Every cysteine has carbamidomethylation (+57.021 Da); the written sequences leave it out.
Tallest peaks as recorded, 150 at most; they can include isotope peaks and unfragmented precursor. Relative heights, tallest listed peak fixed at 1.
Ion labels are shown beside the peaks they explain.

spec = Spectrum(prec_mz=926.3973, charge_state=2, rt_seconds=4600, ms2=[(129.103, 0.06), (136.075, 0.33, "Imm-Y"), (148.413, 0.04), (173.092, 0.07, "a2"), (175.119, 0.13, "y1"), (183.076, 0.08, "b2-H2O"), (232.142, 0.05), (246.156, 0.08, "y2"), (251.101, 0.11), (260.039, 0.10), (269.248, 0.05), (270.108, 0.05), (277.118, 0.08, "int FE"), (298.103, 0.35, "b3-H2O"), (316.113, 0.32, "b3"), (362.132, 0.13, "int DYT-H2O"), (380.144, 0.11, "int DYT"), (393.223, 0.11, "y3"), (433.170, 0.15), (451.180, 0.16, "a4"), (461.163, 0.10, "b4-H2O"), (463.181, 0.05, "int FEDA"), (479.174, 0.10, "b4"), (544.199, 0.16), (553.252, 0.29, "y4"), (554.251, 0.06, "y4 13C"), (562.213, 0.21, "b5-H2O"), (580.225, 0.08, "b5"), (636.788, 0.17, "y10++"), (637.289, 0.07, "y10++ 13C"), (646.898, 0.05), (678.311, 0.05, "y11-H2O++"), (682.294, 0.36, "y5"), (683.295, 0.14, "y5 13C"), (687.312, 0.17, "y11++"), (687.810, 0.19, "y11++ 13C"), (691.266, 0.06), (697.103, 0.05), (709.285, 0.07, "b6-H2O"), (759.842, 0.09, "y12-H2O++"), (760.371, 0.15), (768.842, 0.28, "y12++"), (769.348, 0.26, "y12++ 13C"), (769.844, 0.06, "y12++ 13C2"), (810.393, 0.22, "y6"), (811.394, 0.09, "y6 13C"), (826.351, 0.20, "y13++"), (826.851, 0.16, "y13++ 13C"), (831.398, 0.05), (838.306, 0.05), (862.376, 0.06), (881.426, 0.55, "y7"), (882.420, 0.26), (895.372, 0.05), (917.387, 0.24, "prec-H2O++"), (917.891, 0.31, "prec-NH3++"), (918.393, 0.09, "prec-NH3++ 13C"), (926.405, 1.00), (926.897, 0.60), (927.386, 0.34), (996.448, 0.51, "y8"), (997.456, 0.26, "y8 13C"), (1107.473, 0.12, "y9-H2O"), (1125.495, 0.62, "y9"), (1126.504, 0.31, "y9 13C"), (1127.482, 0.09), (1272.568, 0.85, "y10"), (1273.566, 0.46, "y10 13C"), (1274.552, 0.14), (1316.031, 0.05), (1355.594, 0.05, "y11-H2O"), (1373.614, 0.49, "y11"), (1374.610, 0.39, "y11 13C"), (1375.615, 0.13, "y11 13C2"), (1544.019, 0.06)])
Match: EADYTFEDAKECFAR
Conf.: 99%
Matched intensity: 74%
Backbone bonds with an ion: 13 of 14

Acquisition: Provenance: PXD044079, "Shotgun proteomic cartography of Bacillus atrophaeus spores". The sample under study is from Bacillus atrophaeus ATCC 9372. Conditions of this sample: strain: ATCC 9372; material: spores; extract: SDS-PAGE single band, trypsin digest. Proteolysis: trypsin. The experiment used Q Exactive HF as its mass spectrometer.